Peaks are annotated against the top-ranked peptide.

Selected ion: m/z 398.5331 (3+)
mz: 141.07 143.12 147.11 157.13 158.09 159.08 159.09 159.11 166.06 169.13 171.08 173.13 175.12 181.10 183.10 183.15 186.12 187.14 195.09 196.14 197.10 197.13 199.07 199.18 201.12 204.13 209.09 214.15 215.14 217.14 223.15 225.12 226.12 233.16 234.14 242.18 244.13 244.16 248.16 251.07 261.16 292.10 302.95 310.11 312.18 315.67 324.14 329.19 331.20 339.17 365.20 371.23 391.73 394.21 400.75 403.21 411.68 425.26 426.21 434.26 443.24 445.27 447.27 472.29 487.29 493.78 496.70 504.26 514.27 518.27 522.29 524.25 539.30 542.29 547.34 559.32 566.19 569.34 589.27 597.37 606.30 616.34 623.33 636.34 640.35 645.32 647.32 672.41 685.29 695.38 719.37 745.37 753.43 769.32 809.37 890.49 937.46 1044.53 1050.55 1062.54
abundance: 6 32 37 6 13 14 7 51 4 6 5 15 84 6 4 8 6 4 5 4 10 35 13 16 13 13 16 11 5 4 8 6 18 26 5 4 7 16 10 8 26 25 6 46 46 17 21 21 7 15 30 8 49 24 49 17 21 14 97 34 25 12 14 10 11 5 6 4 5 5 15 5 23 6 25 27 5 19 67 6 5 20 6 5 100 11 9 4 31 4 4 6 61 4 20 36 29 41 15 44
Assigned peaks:
175.12: y1
312.18: y2
425.26: y3
539.30: y4
640.35: y5
753.43: y6
890.49: y7
1062.54: y9
769.32: b7
158.09: y1-NH3
623.33: y5-NH3
1044.53: y9-H2O
310.11: GDH internal
Sequence: MGDHLTNLHR, probability 99%
Modifications: none
Elemental formula: C49H80N18O15S
Explained intensity: 27%
Protein's organism: Homo sapiens
Observed mass: 1192.577 Da
Order not fixed by the main ion series: G2-D3

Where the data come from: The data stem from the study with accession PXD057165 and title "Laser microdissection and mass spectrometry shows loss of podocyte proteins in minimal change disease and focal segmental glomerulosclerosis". Sampled organism(s): Homo sapiens. FFPE kidney sections on PEN slides, deparaffinized; glomeruli laser-microdissected; proteins extracted by heating at 98°C in Tris/zwittergent, reduced with TCEP, alkylated with iodoacetamide, digested with trypsin/LysC; label-free LC-MS/MS on Q Exactive. Recorded for this sample: material: kidney glomeruli (laser-microdissected, FFPE biopsy); clinical group: membranous nephropathy. Digestion: trypsin. Note that the instrument was Q Exactive.